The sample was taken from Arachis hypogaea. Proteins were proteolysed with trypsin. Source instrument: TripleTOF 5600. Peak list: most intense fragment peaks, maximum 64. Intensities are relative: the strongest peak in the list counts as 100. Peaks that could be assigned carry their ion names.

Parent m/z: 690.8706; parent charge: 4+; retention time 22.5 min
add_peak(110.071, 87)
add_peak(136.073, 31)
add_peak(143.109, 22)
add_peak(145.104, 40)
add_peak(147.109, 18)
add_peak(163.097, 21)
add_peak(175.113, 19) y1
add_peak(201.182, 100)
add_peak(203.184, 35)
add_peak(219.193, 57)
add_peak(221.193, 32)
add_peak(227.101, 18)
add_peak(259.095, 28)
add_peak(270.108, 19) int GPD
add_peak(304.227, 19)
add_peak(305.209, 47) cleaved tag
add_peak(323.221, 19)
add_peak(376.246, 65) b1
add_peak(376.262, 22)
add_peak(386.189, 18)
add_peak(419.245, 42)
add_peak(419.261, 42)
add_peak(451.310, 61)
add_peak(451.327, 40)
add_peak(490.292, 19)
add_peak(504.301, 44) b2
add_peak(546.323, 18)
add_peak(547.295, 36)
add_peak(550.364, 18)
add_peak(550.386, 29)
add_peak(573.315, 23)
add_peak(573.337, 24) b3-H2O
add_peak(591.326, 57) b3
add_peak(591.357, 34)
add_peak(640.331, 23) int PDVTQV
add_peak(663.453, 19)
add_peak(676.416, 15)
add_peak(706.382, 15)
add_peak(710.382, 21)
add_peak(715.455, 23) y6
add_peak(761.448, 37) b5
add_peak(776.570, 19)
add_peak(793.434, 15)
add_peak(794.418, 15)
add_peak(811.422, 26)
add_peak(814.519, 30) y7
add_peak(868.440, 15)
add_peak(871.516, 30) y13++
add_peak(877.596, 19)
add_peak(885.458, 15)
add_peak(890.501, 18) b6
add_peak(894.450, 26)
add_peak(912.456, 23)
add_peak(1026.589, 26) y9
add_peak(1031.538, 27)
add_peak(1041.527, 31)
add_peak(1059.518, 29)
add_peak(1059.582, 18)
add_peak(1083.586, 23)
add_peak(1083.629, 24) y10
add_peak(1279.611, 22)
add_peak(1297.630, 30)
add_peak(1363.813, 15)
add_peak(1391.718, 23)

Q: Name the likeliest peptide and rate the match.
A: (itraq8)-AQSLGEEPEK(itraq8)GPDVTQVLVR
Posterior probability: 0.99

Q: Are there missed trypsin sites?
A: After K10; 1 in total.